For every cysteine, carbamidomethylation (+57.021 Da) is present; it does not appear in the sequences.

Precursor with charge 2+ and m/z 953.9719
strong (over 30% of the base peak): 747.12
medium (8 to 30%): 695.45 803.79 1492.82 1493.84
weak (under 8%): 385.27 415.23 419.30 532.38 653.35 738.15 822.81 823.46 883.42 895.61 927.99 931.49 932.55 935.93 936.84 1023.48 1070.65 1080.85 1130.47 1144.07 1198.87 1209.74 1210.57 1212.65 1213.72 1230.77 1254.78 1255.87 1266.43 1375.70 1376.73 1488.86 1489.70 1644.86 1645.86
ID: DWIPEGEGQSLYIRPF (0.99)
PTMs: none | Calculated monoisotopic mass: 1905.9261 Da | From protein: Probable branched-chain-amino-acid aminotransferase (ilvE, P63512)
Peak labels: 415.23 b3; 419.30 y3; 532.38 y4; 695.45 y5; 747.12 y13++; 803.79 y14++; 895.61 y7; 1023.48 y8; 1209.74 y10; 1210.57 y10 isotope; 1212.65 b11; 1375.70 b12; 1376.73 b12 isotope; 1488.86 b13; 1492.82 y13; 1493.84 y13 isotope; 1644.86 b14; 1645.86 b14 isotope

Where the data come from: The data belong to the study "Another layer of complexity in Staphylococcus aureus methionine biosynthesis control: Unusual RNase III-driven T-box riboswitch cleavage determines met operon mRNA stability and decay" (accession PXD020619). Source species: Staphylococcus aureus subsp. aureus str. Newman. Digestion enzyme: trypsin. Fragmentation used: CID. Fragment m/z values are accurate only to about 0.5.